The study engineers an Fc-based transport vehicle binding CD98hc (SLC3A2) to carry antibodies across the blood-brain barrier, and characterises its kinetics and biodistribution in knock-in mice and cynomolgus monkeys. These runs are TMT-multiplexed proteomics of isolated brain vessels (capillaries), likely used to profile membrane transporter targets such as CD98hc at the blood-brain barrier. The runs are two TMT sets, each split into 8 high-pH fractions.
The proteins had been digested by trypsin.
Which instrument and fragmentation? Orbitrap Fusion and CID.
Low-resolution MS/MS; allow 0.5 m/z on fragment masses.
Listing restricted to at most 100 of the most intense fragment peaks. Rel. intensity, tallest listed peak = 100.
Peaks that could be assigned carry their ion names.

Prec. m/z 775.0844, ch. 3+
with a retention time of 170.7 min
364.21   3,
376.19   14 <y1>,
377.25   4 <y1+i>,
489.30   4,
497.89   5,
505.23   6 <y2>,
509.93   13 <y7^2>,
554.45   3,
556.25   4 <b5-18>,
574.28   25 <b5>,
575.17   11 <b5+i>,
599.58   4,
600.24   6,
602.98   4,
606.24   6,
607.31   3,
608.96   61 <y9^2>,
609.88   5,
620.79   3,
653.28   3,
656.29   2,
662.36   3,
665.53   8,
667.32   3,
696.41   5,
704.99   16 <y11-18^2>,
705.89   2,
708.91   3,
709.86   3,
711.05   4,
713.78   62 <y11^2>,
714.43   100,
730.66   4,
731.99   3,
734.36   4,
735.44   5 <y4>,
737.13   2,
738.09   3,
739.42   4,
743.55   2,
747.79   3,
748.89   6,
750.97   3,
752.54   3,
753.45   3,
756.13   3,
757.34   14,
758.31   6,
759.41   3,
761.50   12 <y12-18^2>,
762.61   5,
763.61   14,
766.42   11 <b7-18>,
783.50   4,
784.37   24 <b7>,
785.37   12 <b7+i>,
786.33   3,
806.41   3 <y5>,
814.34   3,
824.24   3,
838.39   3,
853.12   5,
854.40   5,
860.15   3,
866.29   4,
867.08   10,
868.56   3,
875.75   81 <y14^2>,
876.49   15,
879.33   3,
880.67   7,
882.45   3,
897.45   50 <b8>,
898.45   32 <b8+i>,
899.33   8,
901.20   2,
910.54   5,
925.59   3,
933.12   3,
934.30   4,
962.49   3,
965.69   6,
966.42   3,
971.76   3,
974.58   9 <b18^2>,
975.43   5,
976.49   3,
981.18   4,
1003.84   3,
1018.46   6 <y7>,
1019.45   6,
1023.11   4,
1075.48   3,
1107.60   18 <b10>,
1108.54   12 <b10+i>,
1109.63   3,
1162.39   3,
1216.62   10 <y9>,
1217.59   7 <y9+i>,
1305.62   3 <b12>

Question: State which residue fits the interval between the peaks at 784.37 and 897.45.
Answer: For a gap of 113.08, the match is leucine or isoleucine (L/I), with residue mass 113.08.

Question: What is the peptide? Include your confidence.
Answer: {"M[Oxidation]ESPIPILPLPTPDAETEK[TMT6plex]": "85%", "MESP[Oxidation]IPILPLPTPDAETEK[TMT6plex]": "15%"}